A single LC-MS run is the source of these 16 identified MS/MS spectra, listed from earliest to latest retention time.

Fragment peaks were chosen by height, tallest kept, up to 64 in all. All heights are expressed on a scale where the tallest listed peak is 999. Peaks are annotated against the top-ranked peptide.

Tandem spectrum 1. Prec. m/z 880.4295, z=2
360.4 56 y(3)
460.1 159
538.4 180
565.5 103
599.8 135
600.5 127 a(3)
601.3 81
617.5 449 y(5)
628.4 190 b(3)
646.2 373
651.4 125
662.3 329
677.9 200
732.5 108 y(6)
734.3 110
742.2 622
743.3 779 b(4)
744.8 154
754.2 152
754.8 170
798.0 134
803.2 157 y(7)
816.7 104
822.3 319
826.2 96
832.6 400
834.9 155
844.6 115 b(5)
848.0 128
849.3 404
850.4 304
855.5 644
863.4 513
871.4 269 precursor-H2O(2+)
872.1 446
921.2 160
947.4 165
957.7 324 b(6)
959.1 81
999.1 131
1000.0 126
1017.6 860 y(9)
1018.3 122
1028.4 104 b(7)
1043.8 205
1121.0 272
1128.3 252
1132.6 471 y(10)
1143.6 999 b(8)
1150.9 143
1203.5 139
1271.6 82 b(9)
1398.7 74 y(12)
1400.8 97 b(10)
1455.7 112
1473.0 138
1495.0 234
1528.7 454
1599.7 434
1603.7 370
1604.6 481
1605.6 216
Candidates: {"[+304.2071]-GHEDTIADQEANR": "99%"}
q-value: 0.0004
Protein: Serum amyloid A-1 protein (Saa1, P05366)

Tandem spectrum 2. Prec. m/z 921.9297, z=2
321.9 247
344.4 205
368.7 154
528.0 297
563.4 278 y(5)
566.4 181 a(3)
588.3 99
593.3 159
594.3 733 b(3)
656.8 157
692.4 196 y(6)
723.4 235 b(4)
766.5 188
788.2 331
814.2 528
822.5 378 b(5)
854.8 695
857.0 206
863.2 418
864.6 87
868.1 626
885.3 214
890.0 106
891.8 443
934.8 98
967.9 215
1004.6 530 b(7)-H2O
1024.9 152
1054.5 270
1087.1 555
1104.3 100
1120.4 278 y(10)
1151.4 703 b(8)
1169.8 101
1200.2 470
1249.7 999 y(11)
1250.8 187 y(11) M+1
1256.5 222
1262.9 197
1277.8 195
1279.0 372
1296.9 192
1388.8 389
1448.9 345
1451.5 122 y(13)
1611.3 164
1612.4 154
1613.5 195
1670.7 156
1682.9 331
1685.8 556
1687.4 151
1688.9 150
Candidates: {"[+304.2071]-SSDEVSLEESEDGR": "99%"}
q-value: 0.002
Protein: FERM, ARHGEF and pleckstrin domain-containing protein 2 (Farp2, Q91VS8)

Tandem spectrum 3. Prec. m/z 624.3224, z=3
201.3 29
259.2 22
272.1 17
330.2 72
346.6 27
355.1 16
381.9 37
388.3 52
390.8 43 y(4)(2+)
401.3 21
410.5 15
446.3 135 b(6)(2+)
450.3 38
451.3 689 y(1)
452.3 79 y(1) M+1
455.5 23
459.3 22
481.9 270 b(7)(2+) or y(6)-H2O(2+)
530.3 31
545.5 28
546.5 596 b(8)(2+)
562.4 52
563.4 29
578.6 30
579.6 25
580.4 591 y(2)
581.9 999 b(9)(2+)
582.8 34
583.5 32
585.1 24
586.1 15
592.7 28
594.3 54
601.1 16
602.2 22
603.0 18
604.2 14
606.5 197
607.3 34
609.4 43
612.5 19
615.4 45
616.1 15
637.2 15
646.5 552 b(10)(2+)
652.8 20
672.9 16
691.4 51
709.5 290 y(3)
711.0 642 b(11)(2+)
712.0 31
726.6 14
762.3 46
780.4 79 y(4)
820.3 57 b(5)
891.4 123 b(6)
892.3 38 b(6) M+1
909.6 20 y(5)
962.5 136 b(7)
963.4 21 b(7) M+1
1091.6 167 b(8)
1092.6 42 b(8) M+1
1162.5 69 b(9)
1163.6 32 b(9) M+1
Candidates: {"[+304.2071]-EGEEAAAEAEEK[+304.2071]": "99%"}
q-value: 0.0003
Protein: Protein flightless-1 homolog (Flii, Q9JJ28)

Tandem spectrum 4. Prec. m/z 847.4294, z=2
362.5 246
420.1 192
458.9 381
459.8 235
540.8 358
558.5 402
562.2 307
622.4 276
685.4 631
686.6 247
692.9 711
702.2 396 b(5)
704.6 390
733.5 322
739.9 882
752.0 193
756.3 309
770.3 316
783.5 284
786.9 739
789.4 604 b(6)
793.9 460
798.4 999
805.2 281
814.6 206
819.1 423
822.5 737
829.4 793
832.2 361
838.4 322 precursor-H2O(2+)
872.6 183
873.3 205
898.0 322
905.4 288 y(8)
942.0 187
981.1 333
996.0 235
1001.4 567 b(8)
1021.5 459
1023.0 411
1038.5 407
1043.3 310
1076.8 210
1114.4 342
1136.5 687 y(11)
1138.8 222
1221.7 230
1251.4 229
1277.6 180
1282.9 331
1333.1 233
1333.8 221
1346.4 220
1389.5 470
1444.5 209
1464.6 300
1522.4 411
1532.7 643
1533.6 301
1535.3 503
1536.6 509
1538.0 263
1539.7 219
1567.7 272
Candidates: {"[+304.2071]-GPVSGSPDSMNVSR": "99%"}
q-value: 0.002
Protein: Inhibitor of nuclear factor kappa-B kinase subunit beta (Ikbkb, O88351)

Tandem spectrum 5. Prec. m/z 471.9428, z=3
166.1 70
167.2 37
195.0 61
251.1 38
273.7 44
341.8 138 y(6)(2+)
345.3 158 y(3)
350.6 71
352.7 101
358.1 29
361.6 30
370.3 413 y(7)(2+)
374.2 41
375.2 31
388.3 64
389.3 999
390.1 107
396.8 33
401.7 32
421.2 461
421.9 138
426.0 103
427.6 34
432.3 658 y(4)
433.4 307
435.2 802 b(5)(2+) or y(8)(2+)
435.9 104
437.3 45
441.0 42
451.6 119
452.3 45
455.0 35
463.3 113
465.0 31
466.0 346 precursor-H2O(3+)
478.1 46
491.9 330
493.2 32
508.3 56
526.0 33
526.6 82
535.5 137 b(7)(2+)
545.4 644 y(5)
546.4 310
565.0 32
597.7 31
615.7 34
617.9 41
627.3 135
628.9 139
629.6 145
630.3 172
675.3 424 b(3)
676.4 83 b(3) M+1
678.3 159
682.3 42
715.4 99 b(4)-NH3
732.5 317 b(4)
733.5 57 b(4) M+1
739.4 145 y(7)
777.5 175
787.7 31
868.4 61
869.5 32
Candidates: {"[+304.2071]-QLEGHLSLGR": "99%"}
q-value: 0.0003

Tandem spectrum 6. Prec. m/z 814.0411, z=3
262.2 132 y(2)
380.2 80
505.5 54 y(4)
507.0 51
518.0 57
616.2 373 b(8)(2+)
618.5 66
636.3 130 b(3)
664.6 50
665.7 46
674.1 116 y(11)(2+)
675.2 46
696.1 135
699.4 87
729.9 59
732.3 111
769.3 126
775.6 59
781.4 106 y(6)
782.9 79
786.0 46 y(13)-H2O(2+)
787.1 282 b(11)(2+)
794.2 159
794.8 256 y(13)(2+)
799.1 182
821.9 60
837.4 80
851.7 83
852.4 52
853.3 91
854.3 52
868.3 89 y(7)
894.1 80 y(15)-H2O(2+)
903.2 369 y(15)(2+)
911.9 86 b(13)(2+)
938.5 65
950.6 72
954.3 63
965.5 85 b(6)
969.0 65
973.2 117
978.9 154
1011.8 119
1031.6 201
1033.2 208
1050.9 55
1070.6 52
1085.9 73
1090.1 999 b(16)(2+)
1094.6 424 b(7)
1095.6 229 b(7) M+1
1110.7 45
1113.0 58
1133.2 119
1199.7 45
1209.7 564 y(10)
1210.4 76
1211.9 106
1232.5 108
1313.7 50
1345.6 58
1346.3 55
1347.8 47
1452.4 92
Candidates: {"[+304.2071]-SEDTDLEHPEDSYLQDSR": "99%"}
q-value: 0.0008
Protein: Calmin (Clmn, Q8C5W0)

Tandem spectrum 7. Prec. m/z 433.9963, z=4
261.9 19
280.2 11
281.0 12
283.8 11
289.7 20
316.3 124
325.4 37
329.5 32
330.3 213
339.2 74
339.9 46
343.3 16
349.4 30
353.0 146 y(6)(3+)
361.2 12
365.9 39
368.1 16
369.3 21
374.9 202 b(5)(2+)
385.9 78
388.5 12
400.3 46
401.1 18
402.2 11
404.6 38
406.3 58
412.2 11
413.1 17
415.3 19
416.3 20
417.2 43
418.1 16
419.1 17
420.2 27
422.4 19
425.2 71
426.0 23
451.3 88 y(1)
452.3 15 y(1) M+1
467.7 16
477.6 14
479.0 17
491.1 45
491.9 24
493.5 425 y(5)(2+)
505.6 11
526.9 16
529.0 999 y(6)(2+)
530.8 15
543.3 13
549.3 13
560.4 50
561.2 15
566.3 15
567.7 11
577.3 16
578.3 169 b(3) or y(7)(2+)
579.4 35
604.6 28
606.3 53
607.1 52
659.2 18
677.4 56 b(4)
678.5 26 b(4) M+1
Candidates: {"[+304.2071]-ADSVAWNPHK[+304.2071]": "99%"}
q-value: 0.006

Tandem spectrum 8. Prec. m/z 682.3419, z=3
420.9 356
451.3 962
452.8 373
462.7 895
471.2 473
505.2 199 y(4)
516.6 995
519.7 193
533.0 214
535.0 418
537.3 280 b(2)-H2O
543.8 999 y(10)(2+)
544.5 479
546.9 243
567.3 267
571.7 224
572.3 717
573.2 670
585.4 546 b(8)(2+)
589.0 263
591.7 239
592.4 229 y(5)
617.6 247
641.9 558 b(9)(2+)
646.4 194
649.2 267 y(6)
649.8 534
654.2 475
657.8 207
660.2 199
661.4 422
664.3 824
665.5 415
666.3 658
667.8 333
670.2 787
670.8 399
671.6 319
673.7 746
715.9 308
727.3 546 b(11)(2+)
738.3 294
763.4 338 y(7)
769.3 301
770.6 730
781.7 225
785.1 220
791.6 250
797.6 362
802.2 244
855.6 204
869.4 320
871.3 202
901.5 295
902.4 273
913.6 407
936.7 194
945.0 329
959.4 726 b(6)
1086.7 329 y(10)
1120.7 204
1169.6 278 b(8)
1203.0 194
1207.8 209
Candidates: {"[+304.2071]-YSSDTTPLLNGSSQDR": "90%"}
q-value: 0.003
Protein: Golgi SNAP receptor complex member 1 (Gosr1, O88630)

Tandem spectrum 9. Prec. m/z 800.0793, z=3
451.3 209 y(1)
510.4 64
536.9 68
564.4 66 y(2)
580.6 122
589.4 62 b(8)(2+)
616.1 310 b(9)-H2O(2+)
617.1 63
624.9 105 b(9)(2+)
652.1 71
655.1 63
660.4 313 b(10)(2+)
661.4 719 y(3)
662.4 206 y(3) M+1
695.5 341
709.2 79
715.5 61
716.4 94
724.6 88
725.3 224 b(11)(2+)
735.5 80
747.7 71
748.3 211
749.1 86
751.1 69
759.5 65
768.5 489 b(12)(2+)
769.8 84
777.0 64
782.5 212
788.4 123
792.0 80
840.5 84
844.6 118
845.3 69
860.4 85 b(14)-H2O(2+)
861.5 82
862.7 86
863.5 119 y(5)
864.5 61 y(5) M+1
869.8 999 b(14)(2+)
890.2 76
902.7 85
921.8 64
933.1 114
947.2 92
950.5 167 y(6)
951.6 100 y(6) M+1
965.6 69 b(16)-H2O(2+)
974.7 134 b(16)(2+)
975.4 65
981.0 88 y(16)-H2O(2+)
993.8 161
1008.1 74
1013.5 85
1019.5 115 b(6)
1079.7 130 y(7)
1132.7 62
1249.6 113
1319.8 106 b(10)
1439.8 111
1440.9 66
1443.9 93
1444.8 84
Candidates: {"[+304.2071]-DEVQNEGTAAESDSPLK[+304.2071]": "99%"}
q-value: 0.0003
Protein: Cell cycle and apoptosis regulator protein 2 (Ccar2, Q8VDP4)

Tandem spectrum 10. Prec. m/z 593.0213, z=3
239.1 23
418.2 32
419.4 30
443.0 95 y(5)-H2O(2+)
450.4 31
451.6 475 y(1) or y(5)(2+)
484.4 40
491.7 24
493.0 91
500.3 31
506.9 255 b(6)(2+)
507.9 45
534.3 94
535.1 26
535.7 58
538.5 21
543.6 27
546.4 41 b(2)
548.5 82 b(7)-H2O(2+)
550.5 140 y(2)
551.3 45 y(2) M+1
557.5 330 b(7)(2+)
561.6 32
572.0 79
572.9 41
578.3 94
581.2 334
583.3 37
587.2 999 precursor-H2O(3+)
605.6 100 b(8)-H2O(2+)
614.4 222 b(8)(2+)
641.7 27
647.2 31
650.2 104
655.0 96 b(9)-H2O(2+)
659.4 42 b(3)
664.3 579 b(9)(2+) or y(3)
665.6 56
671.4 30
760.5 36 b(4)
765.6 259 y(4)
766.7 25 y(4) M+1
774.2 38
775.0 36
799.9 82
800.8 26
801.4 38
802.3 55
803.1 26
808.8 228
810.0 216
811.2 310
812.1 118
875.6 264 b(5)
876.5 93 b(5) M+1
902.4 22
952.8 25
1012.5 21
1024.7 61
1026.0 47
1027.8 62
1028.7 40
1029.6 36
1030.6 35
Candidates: {"[+304.2071]-IQLTDHTNVK[+304.2071]": "99%"}
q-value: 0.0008
Protein: Dipeptidyl peptidase 4 (Dpp4, P28843)

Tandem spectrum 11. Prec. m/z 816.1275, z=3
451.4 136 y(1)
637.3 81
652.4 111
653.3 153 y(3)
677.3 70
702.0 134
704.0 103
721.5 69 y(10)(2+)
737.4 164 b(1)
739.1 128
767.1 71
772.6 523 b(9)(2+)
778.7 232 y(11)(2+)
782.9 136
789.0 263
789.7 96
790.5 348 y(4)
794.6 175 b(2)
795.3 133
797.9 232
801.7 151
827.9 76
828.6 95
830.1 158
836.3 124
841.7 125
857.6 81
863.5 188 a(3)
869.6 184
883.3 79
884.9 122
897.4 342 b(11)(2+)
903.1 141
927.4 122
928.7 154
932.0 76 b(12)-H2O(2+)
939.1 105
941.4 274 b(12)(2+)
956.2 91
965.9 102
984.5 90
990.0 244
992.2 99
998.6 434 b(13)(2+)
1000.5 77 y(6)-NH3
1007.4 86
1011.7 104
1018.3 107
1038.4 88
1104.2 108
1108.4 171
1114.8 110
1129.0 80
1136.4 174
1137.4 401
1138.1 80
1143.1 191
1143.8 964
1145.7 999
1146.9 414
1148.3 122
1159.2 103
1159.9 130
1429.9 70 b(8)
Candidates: {"[+304.2071]-K[+304.2071]GPNGYGFNLHSDK[+304.2071]": "99%"}
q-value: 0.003
Protein: Na(+)/H(+) exchange regulatory cofactor NHE-RF1 (Nherf1, P70441)

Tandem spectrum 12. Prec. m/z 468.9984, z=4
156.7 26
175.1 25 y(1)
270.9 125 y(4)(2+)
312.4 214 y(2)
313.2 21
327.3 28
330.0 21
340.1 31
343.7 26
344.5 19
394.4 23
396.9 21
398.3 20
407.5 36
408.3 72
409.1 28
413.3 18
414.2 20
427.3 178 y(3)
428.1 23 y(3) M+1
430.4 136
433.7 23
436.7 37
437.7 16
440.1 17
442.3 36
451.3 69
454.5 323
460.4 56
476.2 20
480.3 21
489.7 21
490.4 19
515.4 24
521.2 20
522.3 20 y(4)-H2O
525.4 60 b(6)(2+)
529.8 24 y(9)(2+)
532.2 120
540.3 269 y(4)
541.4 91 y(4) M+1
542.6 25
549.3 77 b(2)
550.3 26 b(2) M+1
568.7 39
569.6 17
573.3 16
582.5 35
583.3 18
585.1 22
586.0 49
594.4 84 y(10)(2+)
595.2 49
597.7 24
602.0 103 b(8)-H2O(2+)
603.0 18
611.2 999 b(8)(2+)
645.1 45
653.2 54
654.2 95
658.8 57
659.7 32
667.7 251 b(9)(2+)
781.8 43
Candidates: {"[+304.2071]-MLHEYANGLLDHR": "99%"}
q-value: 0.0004
Protein: Apolipoprotein B-100 (Apob, E9Q414)

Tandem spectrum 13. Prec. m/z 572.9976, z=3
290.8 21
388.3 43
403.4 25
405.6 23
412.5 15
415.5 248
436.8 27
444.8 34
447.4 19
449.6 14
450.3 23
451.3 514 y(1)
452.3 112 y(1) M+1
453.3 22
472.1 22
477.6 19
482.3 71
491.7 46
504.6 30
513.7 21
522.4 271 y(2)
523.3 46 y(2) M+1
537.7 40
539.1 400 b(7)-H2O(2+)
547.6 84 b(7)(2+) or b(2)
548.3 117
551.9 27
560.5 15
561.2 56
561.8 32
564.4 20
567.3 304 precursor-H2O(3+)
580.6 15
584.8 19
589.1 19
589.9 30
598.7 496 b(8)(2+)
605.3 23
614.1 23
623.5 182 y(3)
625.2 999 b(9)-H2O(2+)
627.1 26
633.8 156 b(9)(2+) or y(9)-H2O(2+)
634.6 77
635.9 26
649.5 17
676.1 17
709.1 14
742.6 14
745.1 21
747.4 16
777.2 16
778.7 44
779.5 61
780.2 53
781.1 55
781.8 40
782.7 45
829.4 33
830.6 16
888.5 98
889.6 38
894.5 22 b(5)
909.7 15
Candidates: {"[+304.2071]-QNEAFSLTAK[+304.2071]": "99%"}
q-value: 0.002
Protein: Complement C3 (C3, P01027)

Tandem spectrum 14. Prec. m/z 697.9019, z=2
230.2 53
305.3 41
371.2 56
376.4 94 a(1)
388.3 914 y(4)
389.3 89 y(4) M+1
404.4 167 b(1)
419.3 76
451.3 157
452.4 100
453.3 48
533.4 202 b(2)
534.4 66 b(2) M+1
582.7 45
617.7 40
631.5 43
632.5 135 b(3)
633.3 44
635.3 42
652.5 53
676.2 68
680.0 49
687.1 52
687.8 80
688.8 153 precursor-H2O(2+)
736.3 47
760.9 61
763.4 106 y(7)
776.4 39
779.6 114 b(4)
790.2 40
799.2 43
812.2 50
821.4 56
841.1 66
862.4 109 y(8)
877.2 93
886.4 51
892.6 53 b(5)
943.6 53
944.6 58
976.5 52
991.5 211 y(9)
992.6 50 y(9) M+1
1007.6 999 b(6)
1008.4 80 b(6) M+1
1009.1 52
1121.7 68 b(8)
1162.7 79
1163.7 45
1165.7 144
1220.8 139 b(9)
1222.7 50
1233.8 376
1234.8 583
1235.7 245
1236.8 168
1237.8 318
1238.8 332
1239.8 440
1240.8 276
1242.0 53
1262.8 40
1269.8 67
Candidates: {"[+304.2071]-VEVFLDGGVR": "99%"}
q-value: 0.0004
Protein: 2-Hydroxyacid oxidase 1 (Hao1, Q9WU19)

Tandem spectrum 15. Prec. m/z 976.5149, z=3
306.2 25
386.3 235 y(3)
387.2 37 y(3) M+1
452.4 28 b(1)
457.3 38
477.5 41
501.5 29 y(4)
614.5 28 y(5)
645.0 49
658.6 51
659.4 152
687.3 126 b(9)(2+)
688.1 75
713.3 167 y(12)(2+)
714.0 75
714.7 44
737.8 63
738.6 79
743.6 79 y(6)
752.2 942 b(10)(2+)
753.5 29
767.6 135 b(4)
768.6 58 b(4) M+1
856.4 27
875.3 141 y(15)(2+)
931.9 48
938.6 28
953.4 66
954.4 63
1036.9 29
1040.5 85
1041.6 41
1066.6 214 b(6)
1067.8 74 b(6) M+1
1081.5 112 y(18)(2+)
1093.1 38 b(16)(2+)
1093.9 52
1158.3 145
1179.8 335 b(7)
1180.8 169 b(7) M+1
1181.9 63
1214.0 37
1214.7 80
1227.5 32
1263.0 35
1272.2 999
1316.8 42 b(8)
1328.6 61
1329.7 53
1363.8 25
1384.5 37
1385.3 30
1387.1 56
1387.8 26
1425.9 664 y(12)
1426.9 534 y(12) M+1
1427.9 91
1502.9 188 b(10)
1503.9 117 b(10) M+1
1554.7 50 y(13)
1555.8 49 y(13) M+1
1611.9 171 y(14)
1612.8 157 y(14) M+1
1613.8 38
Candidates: {"[+304.2071]-FLSDWILHGEPPFDLIELDPNR": "99%"}
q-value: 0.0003
Protein: Dimethylglycine dehydrogenase, mitochondrial (Dmgdh, Q9DBT9)

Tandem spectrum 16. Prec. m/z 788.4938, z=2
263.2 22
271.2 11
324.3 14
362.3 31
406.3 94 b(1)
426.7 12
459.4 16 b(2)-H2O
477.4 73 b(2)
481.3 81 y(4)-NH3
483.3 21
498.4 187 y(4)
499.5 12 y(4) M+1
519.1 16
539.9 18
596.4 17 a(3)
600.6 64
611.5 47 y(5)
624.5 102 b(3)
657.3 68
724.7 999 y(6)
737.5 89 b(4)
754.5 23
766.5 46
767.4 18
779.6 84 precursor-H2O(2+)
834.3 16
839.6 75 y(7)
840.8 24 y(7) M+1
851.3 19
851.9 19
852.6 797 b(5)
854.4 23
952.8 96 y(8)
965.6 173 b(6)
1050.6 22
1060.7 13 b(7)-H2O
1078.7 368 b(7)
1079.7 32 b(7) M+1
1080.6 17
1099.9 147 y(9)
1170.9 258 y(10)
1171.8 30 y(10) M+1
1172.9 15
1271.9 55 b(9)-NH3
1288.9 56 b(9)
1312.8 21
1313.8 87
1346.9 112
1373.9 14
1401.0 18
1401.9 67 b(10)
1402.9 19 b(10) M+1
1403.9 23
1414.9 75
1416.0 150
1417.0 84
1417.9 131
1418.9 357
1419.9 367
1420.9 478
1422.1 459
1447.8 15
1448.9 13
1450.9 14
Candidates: {"[+304.2071]-TAFLDLLPLIR": "99%"}
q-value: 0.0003
Protein: Peroxisomal acyl-coenzyme A oxidase 2 (Acox2, Q9QXD1)

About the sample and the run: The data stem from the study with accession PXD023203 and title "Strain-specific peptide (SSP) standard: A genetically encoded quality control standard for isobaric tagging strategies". Source organism: Mus musculus. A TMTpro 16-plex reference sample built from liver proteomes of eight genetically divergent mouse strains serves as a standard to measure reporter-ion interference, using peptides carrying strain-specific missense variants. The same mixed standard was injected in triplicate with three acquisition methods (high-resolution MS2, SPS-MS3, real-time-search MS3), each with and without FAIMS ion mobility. Experimental condition: material: liver; mixed channels: liver from 8 mouse strains (129S1/SvImJ, A/J, C57BL/6J, CAST/EiJ, NOD/ShiLtJ, NZO/HlLtJ, PWK/PhJ, WSB/EiJ). Proteolysis was carried out with trypsin. Mass spectrometer: Orbitrap Eclipse. Fragmentation method: CID. Low-resolution MS/MS; allow 0.5 m/z on fragment masses.